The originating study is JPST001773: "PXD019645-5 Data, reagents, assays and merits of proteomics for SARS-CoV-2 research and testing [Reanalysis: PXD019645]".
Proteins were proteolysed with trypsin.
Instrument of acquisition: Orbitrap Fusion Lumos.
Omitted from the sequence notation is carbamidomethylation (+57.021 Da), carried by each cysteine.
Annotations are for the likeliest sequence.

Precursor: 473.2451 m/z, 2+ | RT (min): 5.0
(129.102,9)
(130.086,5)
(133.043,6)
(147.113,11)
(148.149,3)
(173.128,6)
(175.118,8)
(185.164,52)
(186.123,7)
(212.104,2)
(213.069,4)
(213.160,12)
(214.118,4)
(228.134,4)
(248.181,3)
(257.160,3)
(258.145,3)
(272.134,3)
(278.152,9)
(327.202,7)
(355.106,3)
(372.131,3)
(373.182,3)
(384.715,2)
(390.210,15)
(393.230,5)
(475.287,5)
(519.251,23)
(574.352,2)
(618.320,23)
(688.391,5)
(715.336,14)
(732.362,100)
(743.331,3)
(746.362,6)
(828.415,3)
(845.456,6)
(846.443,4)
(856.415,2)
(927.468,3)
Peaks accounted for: y(1) at 147.11; y(1)-H2O at 129.10; a(1) at 133.04; y(1)-NH3 at 130.09; y(7)(2+) at 393.23; y(4) at 475.29; y(6) at 688.39; y(2)-H2O at 257.16; b(3)-NH3 at 355.11; b(3) at 372.13; y(2)-NH3 at 258.15; y(5) at 574.35; y(7)-NH3(2+) at 384.72
Sequences that fit: {"CPNVSLQK": "90%"}
Modifications: only the fixed ones | Theoretical neutral mass: 944.4750 Da | Intensity explained: 16% | Cleavages seen: 5 of 7 | Measured neutral mass: 944.476 Da | Residues the ladder does not order: S5-Q7